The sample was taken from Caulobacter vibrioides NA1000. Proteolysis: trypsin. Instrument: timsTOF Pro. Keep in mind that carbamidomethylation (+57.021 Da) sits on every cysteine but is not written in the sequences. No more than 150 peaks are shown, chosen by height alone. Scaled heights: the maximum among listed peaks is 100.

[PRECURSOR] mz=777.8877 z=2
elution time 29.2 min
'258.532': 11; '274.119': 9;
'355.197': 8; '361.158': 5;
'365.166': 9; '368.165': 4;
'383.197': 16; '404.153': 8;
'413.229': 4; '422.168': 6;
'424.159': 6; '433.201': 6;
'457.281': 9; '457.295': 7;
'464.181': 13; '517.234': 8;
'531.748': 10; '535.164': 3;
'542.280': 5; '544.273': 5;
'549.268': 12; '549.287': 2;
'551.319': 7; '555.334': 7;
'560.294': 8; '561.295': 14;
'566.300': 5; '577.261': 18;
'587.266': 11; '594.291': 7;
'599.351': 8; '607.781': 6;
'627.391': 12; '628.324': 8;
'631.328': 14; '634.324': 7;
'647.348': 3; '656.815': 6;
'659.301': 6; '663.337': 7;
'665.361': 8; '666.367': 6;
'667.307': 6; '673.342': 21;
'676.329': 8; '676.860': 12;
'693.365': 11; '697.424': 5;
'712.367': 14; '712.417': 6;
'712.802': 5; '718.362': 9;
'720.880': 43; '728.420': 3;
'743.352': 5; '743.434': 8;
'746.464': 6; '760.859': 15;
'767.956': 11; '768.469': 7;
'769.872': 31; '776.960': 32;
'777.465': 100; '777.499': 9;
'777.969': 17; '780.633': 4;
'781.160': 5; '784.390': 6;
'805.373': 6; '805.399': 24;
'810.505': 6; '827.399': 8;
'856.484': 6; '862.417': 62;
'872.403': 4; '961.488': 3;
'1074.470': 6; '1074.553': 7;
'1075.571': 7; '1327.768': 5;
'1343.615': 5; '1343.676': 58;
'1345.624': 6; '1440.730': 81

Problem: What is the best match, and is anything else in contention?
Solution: NPPGDLVGSSAFHTR
Est. probability: 0.99
Next best: none found

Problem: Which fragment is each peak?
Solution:
ion	m/z
int(PGDL)	383.197
y3+	413.229
b5-NH3+	464.181
y4-H2O+	542.280
y4+	560.294
b6-NH3+	577.261
b6+	594.291
y5+	631.328
y13-H2O++	663.337
a7+	665.361
a7+ iso1	666.367
b7-NH3+	676.329
b7+	693.365
y14-NH3++	712.367
y6+	718.362
y14++	720.880
y7+	805.399
y8+	862.417
y9+	961.488
y10+	1074.553
y13+	1343.676
y14+	1440.730

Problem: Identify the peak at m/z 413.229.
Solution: At m/z 413.229 the ion is y3+, which denotes the last 3 residues (HTR), charge 1+.

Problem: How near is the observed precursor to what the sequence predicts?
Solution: Using the theoretical m/z of 777.8866, one obtains an error of +1.4 ppm.

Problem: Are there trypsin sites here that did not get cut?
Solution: None.

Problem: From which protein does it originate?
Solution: DNA (cytosine-5-)-methyltransferase (CCNA_03741, A0A0H3CFS9), residues 175 to 189.